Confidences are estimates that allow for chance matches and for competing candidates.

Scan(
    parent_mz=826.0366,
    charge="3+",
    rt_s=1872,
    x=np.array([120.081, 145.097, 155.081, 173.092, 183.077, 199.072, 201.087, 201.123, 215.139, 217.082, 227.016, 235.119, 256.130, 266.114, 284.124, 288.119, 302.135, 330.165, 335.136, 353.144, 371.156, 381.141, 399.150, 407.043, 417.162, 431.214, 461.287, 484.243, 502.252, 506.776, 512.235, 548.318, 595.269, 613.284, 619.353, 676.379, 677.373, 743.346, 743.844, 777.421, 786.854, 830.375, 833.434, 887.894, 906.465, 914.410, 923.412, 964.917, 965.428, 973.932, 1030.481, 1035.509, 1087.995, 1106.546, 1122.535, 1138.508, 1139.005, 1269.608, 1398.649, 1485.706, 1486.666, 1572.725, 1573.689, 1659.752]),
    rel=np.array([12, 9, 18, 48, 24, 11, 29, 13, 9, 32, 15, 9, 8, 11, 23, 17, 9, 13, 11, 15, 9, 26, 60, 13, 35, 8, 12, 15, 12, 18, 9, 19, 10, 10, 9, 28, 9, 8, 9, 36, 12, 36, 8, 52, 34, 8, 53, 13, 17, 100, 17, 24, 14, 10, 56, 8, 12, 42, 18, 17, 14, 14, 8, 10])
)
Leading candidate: EATDITADSSSEFSEETGASGTRK
Chance of being right: 0.99
Matched intensity: 80%
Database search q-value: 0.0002
Species: Homo sapiens
Observed mass: 2475.088 Da
Assignments: y4 461.287 | y5 548.318 | y6 619.353 | y7 676.379 | y8 777.421 | y9 906.465 | y10 1035.509 | y11 1122.535 | y12 1269.608 | y13 1398.649 | y14 1485.706 | y14²⁺ 743.346 | y15 1572.725 | y15²⁺ 786.854 | y16 1659.752 | y16²⁺ 830.375 | y17²⁺ 887.894 | y18²⁺ 923.412 | y19²⁺ 973.932 | y20²⁺ 1030.481 | y21²⁺ 1087.995 | y22²⁺ 1138.508 | b2 201.087 | b3 302.135 | b4 417.162 | y18-H2O²⁺ 914.410 | y19-H2O²⁺ 964.917 | y19-NH3²⁺ 965.428 | b2-H2O 183.077 | b3-H2O 284.124 | b4-H2O 399.150 | b5-H2O 512.235 | b6-H2O 613.284 | a2 173.092 | internal-TD-H2O 199.072 | internal-IT 215.139 | internal-TD 217.082 | internal-ATD 288.119 | internal-TDI 330.165 | internal-TDIT 431.214 | imm F 120.081 | y14²⁺+i 743.844 | y22²⁺+i 1139.005

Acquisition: Sample source (organism): Homo sapiens. Protease for the digest: trypsin. Instrument: Orbitrap Exploris 480; fragmentation: HCD.